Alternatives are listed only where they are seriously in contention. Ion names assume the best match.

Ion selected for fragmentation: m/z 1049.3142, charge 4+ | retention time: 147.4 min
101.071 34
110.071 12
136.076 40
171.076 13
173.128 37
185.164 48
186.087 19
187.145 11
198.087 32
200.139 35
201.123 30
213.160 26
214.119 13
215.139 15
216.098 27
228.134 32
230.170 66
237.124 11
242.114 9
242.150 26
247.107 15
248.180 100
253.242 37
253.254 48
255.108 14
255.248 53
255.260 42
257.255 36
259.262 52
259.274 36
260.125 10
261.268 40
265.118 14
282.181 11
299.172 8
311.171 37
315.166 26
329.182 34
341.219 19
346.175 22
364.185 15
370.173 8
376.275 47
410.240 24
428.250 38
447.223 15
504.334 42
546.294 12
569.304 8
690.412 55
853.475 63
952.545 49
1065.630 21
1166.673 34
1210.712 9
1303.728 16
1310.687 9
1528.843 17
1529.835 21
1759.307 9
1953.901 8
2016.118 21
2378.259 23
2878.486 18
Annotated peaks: 376.28 (y1+); 504.33 (y2+); 690.41 (y3+); 853.48 (y4+); 952.55 (y5+); 1065.63 (y6+); 1166.67 (y7+); 1303.73 (y8+); 1528.84 (y10+); 242.11 (internal SAT-H2O); 260.13 (internal SAT); 299.17 (internal IGQ); 311.17 (internal LQS-H2O); 315.17 (internal TVN); 329.18 (internal LQS); 346.18 (internal SLY-H2O); 364.19 (internal SLY); 428.25 (internal TVNI); 101.07 (Imm-Q); 110.07 (Imm-H); 136.08 (Imm-Y); 230.17 (intact tag); 1529.84 (y10+ isotope)
Putative peptide: (+229.16)-VLQSLYTVNIGQSATLEC(+57.02)TVTASPQHTIVYWQK(+229.16)
Match confidence: highly likely, 90%
Modifications: a TMT 6/10/11-plex tag on the N-terminus, carbamidomethylation on C18 and a TMT 6/10/11-plex tag on K33
Formula: C183[13C]8H303N45[15N]2O56S
Cleavages seen: 9 of 32
Source protein: Hemicentin (MGAL_10B047027, A0A8B6FU41)
Location: 1045-1077
Protein's organism: Mytilus galloprovincialis
Precursor neutral mass: 4193.228 Da
Residues whose order the peaks leave open: V1-S23, P24-Q25

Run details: Organism of origin: Mytilus galloprovincialis. Recorded for this sample: material: oocytes; multiplexed conditions: seawater control, DMSO 1.5 M, ethylene glycol 1.5 M, each cryoprotectant with flash freezing or monitored slow freezing; fraction: 7. Proteins were subjected to digestion with trypsin. Measurements were performed with LTQ Orbitrap Elite as the instrument.